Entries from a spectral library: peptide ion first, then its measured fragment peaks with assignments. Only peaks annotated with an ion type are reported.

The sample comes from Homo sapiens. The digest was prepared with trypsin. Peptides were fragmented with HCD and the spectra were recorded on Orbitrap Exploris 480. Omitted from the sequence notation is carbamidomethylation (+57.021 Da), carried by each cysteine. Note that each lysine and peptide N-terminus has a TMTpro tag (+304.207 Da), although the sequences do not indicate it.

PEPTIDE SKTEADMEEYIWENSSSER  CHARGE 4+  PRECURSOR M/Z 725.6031
mass 136.076 | ab 10000 | assignment imm Y
mass 158.092 | ab 462 | assignment y1-NH3
mass 159.092 | ab 5591 | assignment imm W
mass 175.119 | ab 2272 | assignment y1
mass 241.082 | ab 409 | assignment int(EE-H2O)
mass 259.092 | ab 507 | assignment int(EE)
mass 305.214 | ab 830 | assignment intact tag
mass 316.129 | ab 506 | assignment int(WE)
mass 391.193 | ab 607 | assignment y3
mass 412.778 | ab 428 | assignment b2^2
mass 463.302 | ab 603 | assignment b3^2
mass 478.226 | ab 902 | assignment y4
mass 527.823 | ab 1743 | assignment b4^2
mass 563.341 | ab 1066 | assignment b5^2
mass 565.257 | ab 1223 | assignment y5
mass 620.855 | ab 9551 | assignment b6^2
mass 662.274 | ab 594 | assignment y6-NH3
mass 679.300 | ab 3918 | assignment y6
mass 686.375 | ab 3455 | assignment b7^2
mass 750.896 | ab 5850 | assignment b8^2
mass 790.332 | ab 753 | assignment y7-H2O
mass 791.320 | ab 547 | assignment y7-NH3
mass 808.343 | ab 3857 | assignment y7
mass 815.417 | ab 9175 | assignment b9^2
mass 896.949 | ab 1531 | assignment b10^2
mass 976.411 | ab 482 | assignment y8-H2O
mass 977.398 | ab 750 | assignment y8-NH3
mass 994.422 | ab 6177 | assignment y8
mass 1107.506 | ab 1146 | assignment y9
mass 1270.570 | ab 386 | assignment y10
Confidence: confident

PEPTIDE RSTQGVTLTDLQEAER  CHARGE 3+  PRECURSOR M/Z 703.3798
mass 112.087 | ab 1334 | assignment imm R-NH3
mass 158.092 | ab 1534 | assignment y1-NH3
mass 175.119 | ab 9062 | assignment y1
mass 187.144 | ab 1652 | assignment int(TL-CO)
mass 201.087 | ab 872 | assignment int(EA)
mass 215.139 | ab 709 | assignment int(TL)
mass 242.150 | ab 724 | assignment int(LQ)
mass 258.109 | ab 697 | assignment int(QE)
mass 287.135 | ab 767 | assignment y2-NH3
mass 304.162 | ab 721 | assignment y2
mass 375.199 | ab 3419 | assignment y3
mass 417.742 | ab 1633 | assignment b5^2
mass 467.275 | ab 1530 | assignment b6^2
mass 504.241 | ab 1297 | assignment y4
mass 508.795 | ab 1023 | assignment b7-H2O^2
mass 517.799 | ab 3670 | assignment b7^2
mass 574.341 | ab 1452 | assignment b8^2
mass 624.866 | ab 757 | assignment b9^2
mass 632.300 | ab 1878 | assignment y5
mass 632.367 | ab 848 | assignment b3-NH3
mass 673.373 | ab 798 | assignment b10-H2O^2
mass 682.379 | ab 8940 | assignment b10^2
mass 697.379 | ab 680 | assignment prec-H2O^3
mass 738.921 | ab 1140 | assignment b11^2
mass 745.384 | ab 10000 | assignment y6
mass 760.429 | ab 896 | assignment b4-NH3
mass 802.950 | ab 1100 | assignment b12^2
mass 817.450 | ab 2106 | assignment b5-NH3
mass 834.477 | ab 799 | assignment b5
mass 860.410 | ab 3387 | assignment y7
mass 961.459 | ab 5742 | assignment y8
mass 1034.593 | ab 737 | assignment b7
mass 1074.544 | ab 2728 | assignment y9
mass 1175.591 | ab 3975 | assignment y10
mass 1274.663 | ab 698 | assignment y11
mass 1331.683 | ab 1625 | assignment y12
mass 1363.752 | ab 758 | assignment b10
mass 1647.821 | ab 813 | assignment y15
Confidence: confident

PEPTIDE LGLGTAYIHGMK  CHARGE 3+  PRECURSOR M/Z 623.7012
mass 110.071 | ab 10000 | assignment imm H
mass 136.076 | ab 6451 | assignment imm Y
mass 167.092 | ab 316 | assignment int(HG-CO)
mass 195.087 | ab 1404 | assignment int(HG)
mass 223.155 | ab 291 | assignment int(IH-CO)
mass 251.150 | ab 452 | assignment int(IH)
mass 305.214 | ab 1284 | assignment intact tag
mass 308.172 | ab 260 | assignment int(IHG)
mass 326.128 | ab 373 | assignment int(HGM)
mass 388.724 | ab 2427 | assignment y4^2
mass 390.303 | ab 741 | assignment a1
mass 418.298 | ab 1818 | assignment b1
mass 451.319 | ab 2940 | assignment y1
mass 475.319 | ab 1892 | assignment b2
mass 560.408 | ab 596 | assignment a3
mass 582.360 | ab 1602 | assignment y2
mass 588.403 | ab 1769 | assignment b3
mass 639.381 | ab 6056 | assignment y3
mass 644.373 | ab 286 | assignment b10^2
mass 645.425 | ab 1860 | assignment b4
mass 718.478 | ab 440 | assignment a5
mass 728.462 | ab 1555 | assignment b5-H2O
mass 746.472 | ab 2560 | assignment b5
mass 776.440 | ab 3001 | assignment y4
mass 789.514 | ab 734 | assignment a6
mass 799.499 | ab 1009 | assignment b6-H2O
mass 817.509 | ab 5524 | assignment b6
mass 889.523 | ab 491 | assignment y5
mass 952.578 | ab 981 | assignment a7
mass 980.573 | ab 3138 | assignment b7
mass 1065.657 | ab 279 | assignment a8
mass 1093.656 | ab 978 | assignment b8
Confidence: confident